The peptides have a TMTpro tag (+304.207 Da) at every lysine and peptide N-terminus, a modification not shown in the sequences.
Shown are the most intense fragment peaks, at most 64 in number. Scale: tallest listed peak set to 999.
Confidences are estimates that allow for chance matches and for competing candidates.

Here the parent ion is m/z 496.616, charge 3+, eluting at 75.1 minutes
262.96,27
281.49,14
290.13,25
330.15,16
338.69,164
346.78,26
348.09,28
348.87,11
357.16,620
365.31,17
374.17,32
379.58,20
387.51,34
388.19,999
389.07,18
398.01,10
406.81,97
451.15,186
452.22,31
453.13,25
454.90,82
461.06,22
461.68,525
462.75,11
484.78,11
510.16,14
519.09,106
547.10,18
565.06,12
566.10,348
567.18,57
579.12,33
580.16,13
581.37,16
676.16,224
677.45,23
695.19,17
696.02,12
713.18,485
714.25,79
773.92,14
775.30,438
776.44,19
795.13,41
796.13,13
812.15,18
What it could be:
#1 QNEVFDK (high)
Calculated mass: 1486.8277 Da
Organism: Bacillus phage
Measured neutral mass: 1486.826 Da
Peak assignments:
| m/z | ion |
|---|---|
| 388.19 | b4²⁺ |
| 357.16 | y3²⁺ |
| 461.68 | b5²⁺ |
| 713.18 | y3 |
| 775.30 | b4 |
| 566.10 | y2 |
| 676.16 | b3 |
| 451.15 | y1 |
| 338.69 | b3²⁺ |
| 406.81 | y4²⁺ |
| 714.25 | y3 iso1 |
| 567.18 | y2 iso1 |
| 452.22 | y1 iso1 |
| 776.44 | b4 iso1 |

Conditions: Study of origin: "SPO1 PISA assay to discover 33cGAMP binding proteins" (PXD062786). Sample organism: Bacillus phage SPO1. The sample: material: phage-infected cell lysate; extract: soluble protein after heat treatment (PISA); multiplexed conditions: buffer control, 3′3′-cGAMP 200 µM, 3′3′-cGG 200 µM; heat gradient 48–58 °C. For digestion, trypsin was used. Acquisition: CID on Orbitrap Eclipse. Fragment m/z values are accurate only to about 0.5.